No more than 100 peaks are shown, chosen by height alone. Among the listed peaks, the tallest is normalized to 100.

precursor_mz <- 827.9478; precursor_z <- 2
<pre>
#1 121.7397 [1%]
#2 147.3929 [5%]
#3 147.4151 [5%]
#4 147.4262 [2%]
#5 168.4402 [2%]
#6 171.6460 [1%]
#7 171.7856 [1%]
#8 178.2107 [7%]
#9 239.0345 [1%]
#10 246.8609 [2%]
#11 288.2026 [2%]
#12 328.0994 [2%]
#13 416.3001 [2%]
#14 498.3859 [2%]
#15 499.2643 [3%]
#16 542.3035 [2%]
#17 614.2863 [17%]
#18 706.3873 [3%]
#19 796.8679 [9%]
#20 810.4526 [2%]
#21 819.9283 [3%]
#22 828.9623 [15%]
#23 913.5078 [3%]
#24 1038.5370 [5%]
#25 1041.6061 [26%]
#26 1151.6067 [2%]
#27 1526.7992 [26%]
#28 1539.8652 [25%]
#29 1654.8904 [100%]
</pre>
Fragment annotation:
ion	m/z
y3 +LRK	416.3001
y9	1041.6061
y13	1539.8652
b4	499.2643
b5 +D	614.2863
p	1654.8904
Possible sequences:
* DLRNDPATINELRK - 90%
Modifications: none
Calculated mass: 1653.8798 Da
Share of listed intensity explained: 62%
Cleavages seen: 4 of 13
Order taken from the database: L2-N4, P6-E11, L12-K14

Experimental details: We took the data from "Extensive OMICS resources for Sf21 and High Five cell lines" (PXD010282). Organisms in this study: Spodoptera frugiperda and Trichoplusia ni. Sample details: strain: High Five; material: cells; extract: tryptic peptides, high pH reversed-phase prefractionated; method: MaxQuant Andromeda peak list, HCD FTMS. Proteins were subjected to digestion with trypsin. These are deconvoluted peaks, so an ion of higher charge, the precursor included, can appear at its 1+ m/z.